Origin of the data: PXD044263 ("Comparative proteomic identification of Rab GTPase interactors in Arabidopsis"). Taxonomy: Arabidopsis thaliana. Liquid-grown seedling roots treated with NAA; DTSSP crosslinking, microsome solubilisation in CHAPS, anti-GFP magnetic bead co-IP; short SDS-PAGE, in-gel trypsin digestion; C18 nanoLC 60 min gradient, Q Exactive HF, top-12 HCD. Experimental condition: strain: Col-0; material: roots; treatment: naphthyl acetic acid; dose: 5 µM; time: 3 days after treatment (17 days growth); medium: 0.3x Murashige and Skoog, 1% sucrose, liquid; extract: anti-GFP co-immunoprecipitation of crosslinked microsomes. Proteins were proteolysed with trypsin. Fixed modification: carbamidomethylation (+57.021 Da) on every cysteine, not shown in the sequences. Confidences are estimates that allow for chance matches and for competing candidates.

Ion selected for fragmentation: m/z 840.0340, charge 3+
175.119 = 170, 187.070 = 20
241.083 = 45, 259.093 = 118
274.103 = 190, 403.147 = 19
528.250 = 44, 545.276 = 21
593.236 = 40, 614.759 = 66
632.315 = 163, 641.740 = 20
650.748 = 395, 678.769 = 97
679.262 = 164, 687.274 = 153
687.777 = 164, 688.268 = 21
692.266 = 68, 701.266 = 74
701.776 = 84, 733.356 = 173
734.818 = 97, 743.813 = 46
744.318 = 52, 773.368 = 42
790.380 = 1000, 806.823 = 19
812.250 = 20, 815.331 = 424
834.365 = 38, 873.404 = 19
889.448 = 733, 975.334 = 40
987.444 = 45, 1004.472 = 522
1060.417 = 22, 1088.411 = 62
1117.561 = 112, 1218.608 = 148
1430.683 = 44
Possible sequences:
1. SGEEEELYLPDTIDVGTSNQQR + a calcium ion in place of two protons (+37.947 Da) (site open) [90%]
Protein: Ras-related protein RABG3f (RABG3F, Q9LS94) | Taxon: Arabidopsis thaliana
Peak assignments:
175.119 = 170 y1, 187.070 = 20 int GE
241.083 = 45 int EE-H2O, 259.093 = 118 int EE
274.103 = 190 b3, 403.147 = 19 b4
528.250 = 44 y4-NH3, 545.276 = 21 y4
593.236 = 40 n/a, 614.759 = 66 n/a
632.315 = 163 y5, 641.740 = 20 n/a
650.748 = 395 n/a, 678.769 = 97 n/a
679.262 = 164 n/a, 687.274 = 153 n/a
687.777 = 164 n/a, 688.268 = 21 n/a
692.266 = 68 n/a, 701.266 = 74 n/a
701.776 = 84 n/a, 733.356 = 173 y6
734.818 = 97 n/a, 743.813 = 46 n/a
744.318 = 52 n/a, 773.368 = 42 n/a
790.380 = 1000 y7, 806.823 = 19 n/a
812.250 = 20 b7, 815.331 = 424 n/a
834.365 = 38 parent-NH3+++, 873.404 = 19 n/a
889.448 = 733 y8, 975.334 = 40 b8
987.444 = 45 y9-NH3, 1004.472 = 522 y9
1060.417 = 22 a9, 1088.411 = 62 b9
1117.561 = 112 y10, 1218.608 = 148 y11
1430.683 = 44 y13